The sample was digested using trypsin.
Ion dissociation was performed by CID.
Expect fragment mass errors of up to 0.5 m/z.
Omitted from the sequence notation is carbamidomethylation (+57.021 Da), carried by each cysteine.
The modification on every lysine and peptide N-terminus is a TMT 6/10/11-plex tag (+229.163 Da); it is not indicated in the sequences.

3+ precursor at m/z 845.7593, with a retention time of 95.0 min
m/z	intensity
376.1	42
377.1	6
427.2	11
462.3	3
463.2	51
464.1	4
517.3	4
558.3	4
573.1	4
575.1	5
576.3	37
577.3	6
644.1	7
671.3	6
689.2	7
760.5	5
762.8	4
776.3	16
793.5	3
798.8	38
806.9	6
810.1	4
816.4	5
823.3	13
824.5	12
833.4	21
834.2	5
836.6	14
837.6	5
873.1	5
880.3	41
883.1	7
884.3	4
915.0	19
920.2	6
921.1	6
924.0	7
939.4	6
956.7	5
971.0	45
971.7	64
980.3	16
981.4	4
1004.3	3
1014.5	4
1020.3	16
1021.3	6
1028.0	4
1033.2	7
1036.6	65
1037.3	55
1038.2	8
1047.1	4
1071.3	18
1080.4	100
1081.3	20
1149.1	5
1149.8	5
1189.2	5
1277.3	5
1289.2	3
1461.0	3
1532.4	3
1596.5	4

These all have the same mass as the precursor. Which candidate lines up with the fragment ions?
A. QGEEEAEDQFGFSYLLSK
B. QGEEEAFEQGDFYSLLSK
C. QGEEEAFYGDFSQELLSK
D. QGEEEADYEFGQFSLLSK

B, that is, QGEEEAFEQGDFYSLLSK.

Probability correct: 0.99
Annotation:
| m/z | ion |
|---|---|
| 376.1 | y1 |
| 377.1 | y1 iso1 |
| 463.2 | y2 |
| 464.1 | y2 iso1 |
| 558.3 | y3-H2O |
| 576.3 | y3 |
| 577.3 | y3 iso1 |
| 671.3 | y4-H2O |
| 776.3 | y5 |
| 798.8 | b12++ |
| 823.3 | y12-NH3++ or y12-H2O++ |
| 880.3 | b13++ |
| 915.0 | b14-H2O++ |
| 924.0 | b14++ |
| 939.4 | y6 |
| 980.3 | b15++ |
| 1020.3 | b7 |
| 1021.3 | b7 iso1 |
| 1028.0 | b16-H2O++ |
| 1036.6 | b16++ |
| 1071.3 | b17-H2O++ |
| 1080.4 | b17++ |
| 1596.5 | b12 |